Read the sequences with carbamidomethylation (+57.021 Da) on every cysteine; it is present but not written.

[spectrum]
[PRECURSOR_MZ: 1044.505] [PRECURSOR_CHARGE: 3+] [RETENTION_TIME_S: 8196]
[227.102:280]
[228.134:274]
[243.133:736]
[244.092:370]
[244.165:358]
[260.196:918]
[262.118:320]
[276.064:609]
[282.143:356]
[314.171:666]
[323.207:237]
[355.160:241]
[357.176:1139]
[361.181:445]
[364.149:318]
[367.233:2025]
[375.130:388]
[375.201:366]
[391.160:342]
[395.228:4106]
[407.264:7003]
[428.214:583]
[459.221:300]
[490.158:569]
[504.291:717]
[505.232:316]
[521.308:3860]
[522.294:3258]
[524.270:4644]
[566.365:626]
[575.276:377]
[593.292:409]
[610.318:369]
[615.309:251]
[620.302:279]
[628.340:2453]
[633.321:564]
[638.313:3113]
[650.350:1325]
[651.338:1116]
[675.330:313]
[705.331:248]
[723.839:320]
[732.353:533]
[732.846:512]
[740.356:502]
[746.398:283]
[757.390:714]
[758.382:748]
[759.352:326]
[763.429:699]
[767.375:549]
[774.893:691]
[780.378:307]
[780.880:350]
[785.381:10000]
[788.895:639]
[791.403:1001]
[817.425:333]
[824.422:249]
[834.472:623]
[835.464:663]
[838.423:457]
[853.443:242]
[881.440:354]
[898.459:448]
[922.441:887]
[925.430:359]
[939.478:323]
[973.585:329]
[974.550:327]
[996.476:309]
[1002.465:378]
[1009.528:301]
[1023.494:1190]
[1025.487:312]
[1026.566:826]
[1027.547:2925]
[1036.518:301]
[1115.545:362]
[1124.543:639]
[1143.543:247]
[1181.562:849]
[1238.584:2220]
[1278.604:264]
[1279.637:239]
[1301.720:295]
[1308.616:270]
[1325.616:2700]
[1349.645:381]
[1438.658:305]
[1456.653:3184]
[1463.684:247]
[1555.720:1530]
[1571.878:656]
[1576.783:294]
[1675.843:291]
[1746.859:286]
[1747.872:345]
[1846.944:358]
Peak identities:
1456.65 → y14
1325.62 → y13
628.34 → y6
1238.58 → y12
1555.72 → y15
1023.49 → y9
357.18 → int. GIAD
791.40 → y7
922.44 → y8
1181.56 → y11
788.90 → b13 2+
1124.54 → y10
276.06 → b2
490.16 → b4
732.35 → b12 2+
838.42 → b14 2+
361.18 → y3
375.13 → b3
1349.65 → b11
1002.47 → b8
1115.55 → b9
780.88 → b13-NH3 2+ isotope
759.35 → b6
723.84 → b12-NH3 2+
675.33 → b11 2+
780.38 → b13-NH3 2+
1438.66 → y14-H2O
1576.78 → b13
1675.84 → b14
1278.60 → b10
1463.68 → b12
Leading candidate: CDVDIRKDLYANIVMSGGTTMYPGIADR, 0.99
PTMs: only the fixed ones | Bonds covered: 20 of 27 | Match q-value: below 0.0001

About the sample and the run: The sample was prepared from Drosophila melanogaster. Co-immunoprecipitation mass spectrometry was used to find endogenous interactors of the Drosophila adiponectin receptor (AdipoR). Myc-tagged AdipoR was pulled down with anti-Myc beads from larvae that express it ubiquitously. Wild-type larvae and larvae expressing an unrelated Myc-tagged seven-pass membrane protein (Smo-myc) served as negative controls, and co-expression with human adiponectin served as a positive control, each in triplicate. The sample: material: whole larvae lysate; extract: anti-Myc immunoprecipitation. Digested with trypsin. Mass spectrometer: Q Exactive.